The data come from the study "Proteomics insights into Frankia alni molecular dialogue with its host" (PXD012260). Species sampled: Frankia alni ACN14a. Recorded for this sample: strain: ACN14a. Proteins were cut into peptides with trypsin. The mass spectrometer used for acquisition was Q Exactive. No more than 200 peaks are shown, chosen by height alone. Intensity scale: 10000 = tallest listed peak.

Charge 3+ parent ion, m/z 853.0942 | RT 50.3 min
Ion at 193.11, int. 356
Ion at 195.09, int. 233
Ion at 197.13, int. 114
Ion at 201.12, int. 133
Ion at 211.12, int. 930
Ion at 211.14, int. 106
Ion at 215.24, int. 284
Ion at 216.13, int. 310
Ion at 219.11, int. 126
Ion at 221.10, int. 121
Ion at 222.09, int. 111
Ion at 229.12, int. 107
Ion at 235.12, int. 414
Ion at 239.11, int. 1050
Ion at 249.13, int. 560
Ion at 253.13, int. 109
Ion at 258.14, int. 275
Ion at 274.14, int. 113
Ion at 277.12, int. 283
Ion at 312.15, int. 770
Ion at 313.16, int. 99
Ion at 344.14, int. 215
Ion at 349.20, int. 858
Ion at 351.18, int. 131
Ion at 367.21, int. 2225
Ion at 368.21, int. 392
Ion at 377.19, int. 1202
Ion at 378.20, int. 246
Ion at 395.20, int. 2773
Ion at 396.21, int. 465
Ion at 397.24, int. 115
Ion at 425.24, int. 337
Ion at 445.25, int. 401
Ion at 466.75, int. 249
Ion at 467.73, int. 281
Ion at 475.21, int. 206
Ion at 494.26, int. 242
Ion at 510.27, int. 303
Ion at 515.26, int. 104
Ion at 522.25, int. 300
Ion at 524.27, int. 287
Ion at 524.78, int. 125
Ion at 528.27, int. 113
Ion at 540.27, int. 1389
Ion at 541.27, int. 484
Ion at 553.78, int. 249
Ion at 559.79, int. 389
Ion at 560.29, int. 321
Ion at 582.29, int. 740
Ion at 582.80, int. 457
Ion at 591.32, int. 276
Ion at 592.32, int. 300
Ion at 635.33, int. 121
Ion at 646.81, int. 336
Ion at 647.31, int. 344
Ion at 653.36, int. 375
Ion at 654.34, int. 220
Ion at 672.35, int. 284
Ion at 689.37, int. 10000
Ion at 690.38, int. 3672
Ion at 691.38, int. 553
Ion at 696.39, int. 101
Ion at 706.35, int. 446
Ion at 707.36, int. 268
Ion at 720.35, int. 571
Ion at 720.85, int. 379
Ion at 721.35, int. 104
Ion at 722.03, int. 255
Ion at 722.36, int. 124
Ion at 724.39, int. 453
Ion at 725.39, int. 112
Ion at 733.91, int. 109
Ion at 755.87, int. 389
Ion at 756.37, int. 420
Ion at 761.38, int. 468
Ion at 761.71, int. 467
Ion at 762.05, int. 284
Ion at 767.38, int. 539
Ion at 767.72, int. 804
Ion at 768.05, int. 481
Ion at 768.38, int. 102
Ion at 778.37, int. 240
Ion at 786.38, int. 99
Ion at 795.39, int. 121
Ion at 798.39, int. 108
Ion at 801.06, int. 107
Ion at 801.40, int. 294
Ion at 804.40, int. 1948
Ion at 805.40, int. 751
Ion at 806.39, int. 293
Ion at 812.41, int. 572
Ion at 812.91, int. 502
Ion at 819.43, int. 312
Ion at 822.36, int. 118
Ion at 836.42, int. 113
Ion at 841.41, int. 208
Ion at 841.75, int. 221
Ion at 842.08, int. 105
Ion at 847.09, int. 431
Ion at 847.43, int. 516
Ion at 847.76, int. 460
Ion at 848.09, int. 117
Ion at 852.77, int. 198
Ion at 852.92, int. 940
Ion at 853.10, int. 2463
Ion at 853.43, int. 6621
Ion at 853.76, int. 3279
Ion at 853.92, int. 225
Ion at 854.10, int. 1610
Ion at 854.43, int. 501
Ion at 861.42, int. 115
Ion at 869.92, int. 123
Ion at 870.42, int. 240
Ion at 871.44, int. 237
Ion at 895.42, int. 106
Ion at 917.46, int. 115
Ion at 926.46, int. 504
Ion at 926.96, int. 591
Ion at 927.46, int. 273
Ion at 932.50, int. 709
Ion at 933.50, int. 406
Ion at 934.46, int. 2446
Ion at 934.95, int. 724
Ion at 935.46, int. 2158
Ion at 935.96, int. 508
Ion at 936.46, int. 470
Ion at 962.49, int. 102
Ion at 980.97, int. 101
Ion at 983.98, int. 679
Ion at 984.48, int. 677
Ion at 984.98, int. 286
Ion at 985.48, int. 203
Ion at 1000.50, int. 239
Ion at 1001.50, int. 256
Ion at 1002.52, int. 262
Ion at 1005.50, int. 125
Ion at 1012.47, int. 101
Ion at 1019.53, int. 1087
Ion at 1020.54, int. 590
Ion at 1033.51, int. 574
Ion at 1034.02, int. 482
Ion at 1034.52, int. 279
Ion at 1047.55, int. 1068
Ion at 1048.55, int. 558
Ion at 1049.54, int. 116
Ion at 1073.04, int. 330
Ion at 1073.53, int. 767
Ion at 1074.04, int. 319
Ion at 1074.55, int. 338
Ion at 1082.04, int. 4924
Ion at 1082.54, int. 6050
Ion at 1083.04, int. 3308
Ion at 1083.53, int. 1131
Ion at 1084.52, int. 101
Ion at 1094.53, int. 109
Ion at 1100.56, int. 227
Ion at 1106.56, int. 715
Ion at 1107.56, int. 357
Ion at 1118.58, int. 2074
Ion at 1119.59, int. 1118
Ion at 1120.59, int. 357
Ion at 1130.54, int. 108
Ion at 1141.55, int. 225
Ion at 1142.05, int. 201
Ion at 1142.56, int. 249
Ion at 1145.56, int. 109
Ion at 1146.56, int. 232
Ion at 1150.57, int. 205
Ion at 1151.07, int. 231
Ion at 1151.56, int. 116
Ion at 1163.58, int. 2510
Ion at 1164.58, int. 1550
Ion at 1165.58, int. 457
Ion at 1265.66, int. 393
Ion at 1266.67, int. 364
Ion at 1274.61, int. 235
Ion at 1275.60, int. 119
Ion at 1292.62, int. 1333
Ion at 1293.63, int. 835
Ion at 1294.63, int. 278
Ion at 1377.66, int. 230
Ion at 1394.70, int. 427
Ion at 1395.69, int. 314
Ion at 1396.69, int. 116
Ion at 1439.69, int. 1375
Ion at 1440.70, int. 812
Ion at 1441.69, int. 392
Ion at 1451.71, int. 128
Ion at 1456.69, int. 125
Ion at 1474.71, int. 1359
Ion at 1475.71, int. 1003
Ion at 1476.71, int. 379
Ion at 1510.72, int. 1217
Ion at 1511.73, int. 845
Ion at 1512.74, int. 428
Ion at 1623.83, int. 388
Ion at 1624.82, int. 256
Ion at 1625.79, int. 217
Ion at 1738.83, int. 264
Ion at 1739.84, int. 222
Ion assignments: 445.25 y4, 592.32 y5, 689.37 y6, 804.40 y7, 932.50 y8, 466.75 y8^2, 1019.53 y9, 510.27 y9^2, 1106.56 y10, 553.78 y10^2, 1163.58 y11, 582.29 y11^2, 1292.62 y12, 646.81 y12^2, 1439.69 y13, 720.35 y13^2, 1510.72 y14, 755.87 y14^2, 1623.83 y15, 812.41 y15^2, 1738.83 y16, 869.92 y16^2, 926.46 y17^2, 983.98 y18^2, 1033.51 y19^2, 1082.04 y20^2, 1150.57 y21^2, 767.38 y21^3, 801.06 y22^3, 258.14 b3, 395.20 b4, 591.32 b6, 706.35 b7, 819.43 b8, 934.46 b9, 467.73 b9^2, 1047.55 b10, 524.27 b10^2, 1118.58 b11, 559.79 b11^2, 1265.66 b12, 1394.70 b13, 1451.71 b14, 1625.79 b16, 934.95 b18^2, 672.35 y6-17, 786.38 y7-18, 1001.50 y9-18, 1145.56 y11-18, 1146.56 y11-17, 1274.61 y12-18, 861.42 y16-17^2, 917.46 y17-18^2, 1073.04 y20-18^2, 1073.53 y20-17^2, 1141.55 y21-18^2, 377.19 b4-18, 515.26 b10-18^2, 1100.56 b11-18, 367.21 a4, 847.09 parent-18^3, 853.10 parent^3, 197.13 int. PV, 201.12 int. VT, 211.12 int. TH-28, 216.13 int. SK, 219.11 int. AF, 221.10 int. TH-18, 229.12 int. DL, 235.12 int. HP, 239.11 int. TH, 277.12 int. FE, 312.15 int. PVD, 344.14 int. DLD, 425.24 int. PVDL, 540.27 int. PVDLD, 313.16 int. PVD iso1, 368.21 a4 iso1, 378.20 b4-18 iso1, 396.21 b4 iso1, 524.78 b10^2 iso1, 541.27 int. PVDLD iso1, 560.29 b11^2 iso1, 582.80 y11^2 iso1, 647.31 y12^2 iso1, 690.38 y6 iso1, 691.38 y6 iso2, 707.36 b7 iso1, 720.85 y13^2 iso1, 721.35 y13^2 iso2, 756.37 y14^2 iso1, 767.72 y21^3 iso1, 768.05 y21^3 iso2, 801.40 y22^3 iso1, 805.40 y7 iso1, 812.91 y15^2 iso1, 847.43 parent-18^3 iso1, 847.76 parent-18^3 iso2, 848.09 parent-18^3 iso3, 853.43 parent^3 iso1, 853.76 parent^3 iso2, 854.10 parent^3 iso3, 870.42 y16^2 iso1, 926.96 y17^2 iso1, 927.46 y17^2 iso2, 933.50 y8 iso1, 935.46 b9 iso1, 936.46 b9 iso2, 984.48 y18^2 iso1, 984.98 y18^2 iso2, 985.48 y18^2 iso3, 1020.54 y9 iso1, 1034.02 y19^2 iso1, 1034.52 y19^2 iso2, 1048.55 b10 iso1, 1074.04 y20-17^2 iso1, 1074.55 y20-17^2 iso2, 1082.54 y20^2 iso1, 1083.04 y20^2 iso2, 1083.53 y20^2 iso3, 1107.56 y10 iso1, 1119.59 b11 iso1, 1120.59 b11 iso2, 1142.05 y21-18^2 iso1, 1142.56 y21-18^2 iso2, 1151.07 y21^2 iso1, 1151.56 y21^2 iso2, 1164.58 y11 iso1, 1165.58 y11 iso2, 1266.67 b12 iso1, 1275.60 y12-18 iso1, 1293.63 y12 iso1, 1294.63 y12 iso2, 1395.69 b13 iso1, 1396.69 b13 iso2, 1440.70 y13 iso1, 1441.69 y13 iso2, 1511.73 y14 iso1, 1512.74 y14 iso2, 1739.84 y16 iso1
Candidate: GVTHPVDLDIAFEGSSKDPFGNVR [very high, 99%]
Elemental formula: C113H173N31O37
Precursor mass error: -0.0 ppm
Bonds covered: 19 of 23
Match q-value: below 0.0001
Species: Frankia alni
Measured neutral mass: 2556.261 Da
Order not fixed by the main ion series: G1-V2, G21-R24